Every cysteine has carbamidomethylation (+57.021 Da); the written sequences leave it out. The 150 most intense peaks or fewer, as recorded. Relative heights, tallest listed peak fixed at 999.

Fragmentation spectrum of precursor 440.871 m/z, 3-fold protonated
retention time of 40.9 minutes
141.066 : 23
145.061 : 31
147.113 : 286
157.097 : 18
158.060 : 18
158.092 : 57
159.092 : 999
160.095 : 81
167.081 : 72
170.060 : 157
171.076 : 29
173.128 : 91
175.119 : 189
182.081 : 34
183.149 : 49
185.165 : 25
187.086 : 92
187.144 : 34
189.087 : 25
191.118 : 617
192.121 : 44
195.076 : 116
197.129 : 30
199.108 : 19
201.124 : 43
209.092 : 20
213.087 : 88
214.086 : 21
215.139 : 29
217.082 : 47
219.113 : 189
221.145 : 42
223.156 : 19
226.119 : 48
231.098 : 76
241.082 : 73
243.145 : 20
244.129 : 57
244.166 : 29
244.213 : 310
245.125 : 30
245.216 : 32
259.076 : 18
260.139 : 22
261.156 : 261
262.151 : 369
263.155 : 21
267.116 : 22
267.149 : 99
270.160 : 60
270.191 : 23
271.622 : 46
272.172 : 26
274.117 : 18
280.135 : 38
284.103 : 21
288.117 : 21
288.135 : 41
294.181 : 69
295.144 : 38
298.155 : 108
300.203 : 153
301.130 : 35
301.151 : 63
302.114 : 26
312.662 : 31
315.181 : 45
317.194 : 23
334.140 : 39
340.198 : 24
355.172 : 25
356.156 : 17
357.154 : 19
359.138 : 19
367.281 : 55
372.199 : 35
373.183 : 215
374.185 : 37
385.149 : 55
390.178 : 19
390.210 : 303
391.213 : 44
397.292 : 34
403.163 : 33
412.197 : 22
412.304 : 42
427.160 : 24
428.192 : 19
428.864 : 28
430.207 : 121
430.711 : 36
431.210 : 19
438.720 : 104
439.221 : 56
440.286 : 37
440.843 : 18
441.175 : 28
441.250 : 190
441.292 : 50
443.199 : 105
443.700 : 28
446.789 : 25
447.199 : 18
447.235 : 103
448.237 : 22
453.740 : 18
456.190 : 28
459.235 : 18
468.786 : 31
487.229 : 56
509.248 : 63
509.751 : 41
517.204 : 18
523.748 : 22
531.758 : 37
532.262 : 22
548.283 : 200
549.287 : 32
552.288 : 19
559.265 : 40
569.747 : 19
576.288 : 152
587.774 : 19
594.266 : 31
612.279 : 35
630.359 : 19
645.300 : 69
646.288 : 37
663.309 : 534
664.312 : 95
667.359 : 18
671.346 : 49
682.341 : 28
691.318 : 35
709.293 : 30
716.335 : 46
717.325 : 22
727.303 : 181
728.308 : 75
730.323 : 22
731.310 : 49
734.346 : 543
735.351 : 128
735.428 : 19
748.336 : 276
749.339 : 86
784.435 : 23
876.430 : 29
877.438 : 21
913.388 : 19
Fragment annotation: y1-17 (158.092) | imm W (159.092) | imm W+i (160.095) | y1 (175.119) | a2 (231.098) | b2-18 (241.082) | y2-17 (245.125) | y2 (262.151) | y2+i (263.155) | y4-17(2+) (280.135) | internal KGD (301.151) | y3-18 (372.199) | y3-17 (373.183) | y3-17+i (374.185) | y3 (390.210) | y3+i (391.213) | b3-18 (427.160) | y7-17(2+) (430.207) | y7-17(2+)+i (430.711) | y7-17(2+)+2i (431.210) | y7(2+) (438.720) | y7(2+)+i (439.221) | internal WKGD (487.229) | internal DWQS (517.204) | y8(2+) (531.758) | y8(2+)+i (532.262) | y4-17 (559.265) | y4 (576.288) | y9-17(2+) (587.774) | b5-18 (612.279) | y5 (691.318) | b6-18 (727.303) | b6-18+i (728.308) | y6-18 (730.323) | y6-17 (731.310) | y6 (748.336) | y6+i (749.339) | y7 (876.430) | y7+i (877.438) | b7-18 (913.388)
Best match: EEWKGDWQSR - 0.99
Chemical formula: C58H81N17O19 | Calculated monoisotopic mass: 1319.5895 Da | Bonds covered: 8 of 9 | Source protein: PPi-type phosphoenolpyruvate carboxykinase 1 (PEPCK1, C4LY96) | Neutral mass: 1319.591 Da
Likely also present: FADTWNK [z=2] - y1 (147.113) | b2 (219.113) | y2 (261.156) | b3 (334.140) | y3 (447.235) | y4 (548.283) | y5 (663.309) | y6 (734.346)

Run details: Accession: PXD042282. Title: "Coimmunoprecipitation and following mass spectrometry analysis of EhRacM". This one is from Entamoeba histolytica HM-1:IMSS. The sample: strain: HM-1:IMSS; material: trophozoites; genotype: empty vector (pEhEx-HA mock); treatment: DSP crosslinking; medium: BIS medium; extract: anti-HA co-immunoprecipitation eluate. Enzymatic digestion was performed using trypsin. Instrument | Orbitrap Fusion Lumos.